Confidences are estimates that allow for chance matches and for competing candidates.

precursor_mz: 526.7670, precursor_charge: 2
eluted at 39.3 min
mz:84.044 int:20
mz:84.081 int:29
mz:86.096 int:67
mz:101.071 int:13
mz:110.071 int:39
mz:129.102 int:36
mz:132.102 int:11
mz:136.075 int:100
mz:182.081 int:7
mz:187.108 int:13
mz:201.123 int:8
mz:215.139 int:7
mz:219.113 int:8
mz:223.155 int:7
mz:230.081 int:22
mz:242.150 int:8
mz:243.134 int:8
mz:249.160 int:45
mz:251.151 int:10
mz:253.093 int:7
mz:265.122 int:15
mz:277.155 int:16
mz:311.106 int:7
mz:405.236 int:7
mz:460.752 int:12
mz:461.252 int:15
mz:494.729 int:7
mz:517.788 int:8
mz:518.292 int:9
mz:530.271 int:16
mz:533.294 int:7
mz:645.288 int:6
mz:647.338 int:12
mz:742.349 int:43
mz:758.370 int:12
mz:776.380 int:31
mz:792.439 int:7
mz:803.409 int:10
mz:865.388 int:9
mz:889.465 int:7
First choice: YLENVSSQL
ID confidence: firm
PTMs: none; Molecular formula: C46H73N11O17; Theoretical neutral mass: 1051.5186 Da; Mass error: +0.8 ppm; Matched intensity: 51%; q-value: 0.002; Measured neutral mass: 1051.519 Da; Stretches of unproven order: V5-Q8
Peak annotations: y1 = 132.102; y5 = 533.294; y6 = 647.338; y7 = 776.380; y8 = 889.465; b2 = 277.155; y2-H2O = 242.150; y2-NH3 = 243.134; y7-H2O = 758.370; a2 = 249.160; int VS = 187.108; E-H2O immonium = 84.044; L/I immonium = 86.096; Q immonium = 101.071; Y immonium = 136.075

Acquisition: This sample is of Homo sapiens origin. Recorded for this sample: run type: fraction series; strain: SK-N-MC expressing HLA-A*02:01; material: cells; health: Ewing sarcoma; treatment: interferon gamma; dose: 100 IU/mL; time: 24 h; extract: HLA class I peptides (bb7.2 immunoprecipitation); fraction: 6. Proteolytic digestion was not part of the sample preparation. The mass spectrometer used was Orbitrap Fusion, with HCD as the fragmentation method.